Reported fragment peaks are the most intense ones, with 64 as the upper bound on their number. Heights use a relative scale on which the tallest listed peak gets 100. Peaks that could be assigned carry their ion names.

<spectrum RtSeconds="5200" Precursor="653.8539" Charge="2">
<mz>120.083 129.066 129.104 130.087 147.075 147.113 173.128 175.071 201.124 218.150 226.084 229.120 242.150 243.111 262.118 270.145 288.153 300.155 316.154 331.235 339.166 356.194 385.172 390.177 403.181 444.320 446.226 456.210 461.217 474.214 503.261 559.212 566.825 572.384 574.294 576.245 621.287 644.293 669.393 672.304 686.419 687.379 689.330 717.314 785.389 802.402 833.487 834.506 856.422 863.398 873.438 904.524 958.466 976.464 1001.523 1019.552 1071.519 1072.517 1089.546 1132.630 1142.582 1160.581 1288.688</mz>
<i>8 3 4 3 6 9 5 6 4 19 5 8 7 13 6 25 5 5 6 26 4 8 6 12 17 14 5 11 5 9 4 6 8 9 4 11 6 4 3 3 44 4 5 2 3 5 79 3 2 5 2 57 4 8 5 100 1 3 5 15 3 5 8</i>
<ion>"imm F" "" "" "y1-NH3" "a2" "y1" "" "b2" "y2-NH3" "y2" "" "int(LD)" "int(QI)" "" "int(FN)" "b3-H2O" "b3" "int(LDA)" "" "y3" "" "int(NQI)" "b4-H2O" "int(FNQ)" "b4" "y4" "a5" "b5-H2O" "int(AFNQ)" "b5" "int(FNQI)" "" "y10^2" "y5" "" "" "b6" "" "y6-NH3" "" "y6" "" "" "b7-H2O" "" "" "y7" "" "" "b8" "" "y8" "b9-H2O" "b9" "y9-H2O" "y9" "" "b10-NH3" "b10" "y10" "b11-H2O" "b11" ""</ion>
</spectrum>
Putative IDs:
1. SSLDAFNQILAK (0.99)
Mods: none
Backbone bonds with an ion: 10 of 11
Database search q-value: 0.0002
Precursor neutral mass: 1305.693 Da
Residues whose order the peaks leave open: none

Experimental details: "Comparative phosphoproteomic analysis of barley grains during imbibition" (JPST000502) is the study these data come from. The sample: organism: Hordeum vulgare; strain: Golden Promise; material: embryo; extract: phosphopeptide enrichment (HAMMOC, titania). Enzymatic digestion was performed using trypsin. The experiment used TripleTOF 5600 as its mass spectrometer.